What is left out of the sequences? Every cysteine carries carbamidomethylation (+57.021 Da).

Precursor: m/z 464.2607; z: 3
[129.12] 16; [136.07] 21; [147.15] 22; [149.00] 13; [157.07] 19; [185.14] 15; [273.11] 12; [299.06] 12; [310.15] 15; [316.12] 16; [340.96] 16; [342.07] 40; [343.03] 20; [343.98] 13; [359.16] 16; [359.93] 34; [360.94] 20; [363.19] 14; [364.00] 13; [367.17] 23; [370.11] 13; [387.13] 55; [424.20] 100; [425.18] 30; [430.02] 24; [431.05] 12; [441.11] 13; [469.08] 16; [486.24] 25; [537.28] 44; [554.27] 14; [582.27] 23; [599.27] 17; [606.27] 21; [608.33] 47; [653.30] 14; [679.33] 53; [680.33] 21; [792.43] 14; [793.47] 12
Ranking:
  NSNAVLLAAIGGYK - 99%
Formula: C62H103N17O19
Theoretical neutral mass: 1389.7616 Da
Precursor mass error: -1.0 ppm
Cleavages seen: 11 of 13
Protein match: 3-isopropylmalate dehydrogenase (leuB, Q10WI3)
Protein positions: 66-79
Precursor neutral mass: 1389.760 Da
Assignments: 129.12 y1-H2O; 136.07 immonium Y; 147.15 y1; 299.06 b3-NH3; 310.15 y2; 316.12 b3; 359.16 a4; 367.17 y3; 370.11 b4-NH3; 387.13 b4; 424.20 y4; 425.18 y4 iso1; 486.24 b5; 537.28 y5; 582.27 b6-NH3; 599.27 b6; 608.33 y6; 679.33 y7; 680.33 y7 iso1; 792.43 y8

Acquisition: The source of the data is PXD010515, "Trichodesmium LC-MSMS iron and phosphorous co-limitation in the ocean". Organism: Trichodesmium erythraeum IMS101. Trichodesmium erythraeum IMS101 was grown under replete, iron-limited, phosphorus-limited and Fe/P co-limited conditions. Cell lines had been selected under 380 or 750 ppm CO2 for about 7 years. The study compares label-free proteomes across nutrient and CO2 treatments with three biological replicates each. The sample: strain: IMS101. The peptides result from digestion with trypsin. For these measurements the instrument was Orbitrap Fusion. Fragment tolerance: 0.5 m/z.